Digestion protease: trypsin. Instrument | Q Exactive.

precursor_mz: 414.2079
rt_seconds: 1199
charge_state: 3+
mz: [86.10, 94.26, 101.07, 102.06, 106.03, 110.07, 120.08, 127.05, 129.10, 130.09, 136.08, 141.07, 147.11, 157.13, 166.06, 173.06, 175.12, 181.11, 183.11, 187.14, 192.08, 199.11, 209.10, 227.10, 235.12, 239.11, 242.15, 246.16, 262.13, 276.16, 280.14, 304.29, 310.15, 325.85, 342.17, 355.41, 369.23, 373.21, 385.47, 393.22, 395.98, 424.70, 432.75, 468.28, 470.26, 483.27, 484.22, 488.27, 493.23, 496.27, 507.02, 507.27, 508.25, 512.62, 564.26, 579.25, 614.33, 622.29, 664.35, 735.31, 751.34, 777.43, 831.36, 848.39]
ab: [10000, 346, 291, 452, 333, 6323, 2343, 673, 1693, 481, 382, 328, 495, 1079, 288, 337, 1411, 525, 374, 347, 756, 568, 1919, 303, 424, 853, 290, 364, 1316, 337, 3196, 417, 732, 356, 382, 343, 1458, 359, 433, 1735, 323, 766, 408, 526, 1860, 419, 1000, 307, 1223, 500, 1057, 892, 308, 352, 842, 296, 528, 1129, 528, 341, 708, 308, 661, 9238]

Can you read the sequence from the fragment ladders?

Precursor neutral mass is 1239.602 Da (m/z 414.2079, charge state 3+).

With water plus a proton (19.018) as the starting point, the y ladder from the C-terminus reads:
y1 175.12: +156.10 = R
y2 246.16: +71.04 = A
y4 508.25: +262.09 = perhaps D + F, or M + M (order unknown)
y5 622.29: +114.04 = N
y6 751.34: +129.05 = E
Interval from the last y ion to the full peptide (MH+): 489.27 = a stretch of undetermined residues

Series: b; read from: N-terminus; start: a proton (1.007):
b? 393.22: +392.21 = a stretch of undetermined residues
b? 848.39: +455.17 = a stretch of undetermined residues
Whole peptide (MH+, less water) minus the last b ion: 374.21 = a stretch of undetermined residues

Across the two ladders, b 393.22 to the complement of y 751.34: 97.06 = P
Across the two ladders, b 848.39 to the complement of y 508.25: 115.02 = D
Across the two ladders, b 848.39 to the complement of y 246.16: 147.07 = F

Reading, N- to C-terminus: [392.21 Da]PENDFAR (unresolved stretches are given as masses).

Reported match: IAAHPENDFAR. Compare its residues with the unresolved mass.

Gap 392.21 -> IAAH (392.217)
Peptide mass: 1239.600 Da (calculated).

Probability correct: 99%
Assigned peaks: {"imm L/I": 86.10, "imm E": 102.06, "imm H": 110.07, "imm F": 120.08, "a2+": 157.13, "y1+": 175.12, "int. AH-CO": 181.11, "int. PE-CO": 199.11, "int. AH": 209.10, "int. PE": 227.10, "int. HP": 235.12, "y2+": 246.16, "int. AAH": 280.14, "b4+": 393.22, "b8++": 424.70, "y8-H2O++": 484.22, "y8++": 493.23, "y4+": 508.25, "y10++": 564.26, "y5+": 622.29, "y6+": 751.34, "b8-NH3+": 831.36, "b8+": 848.39}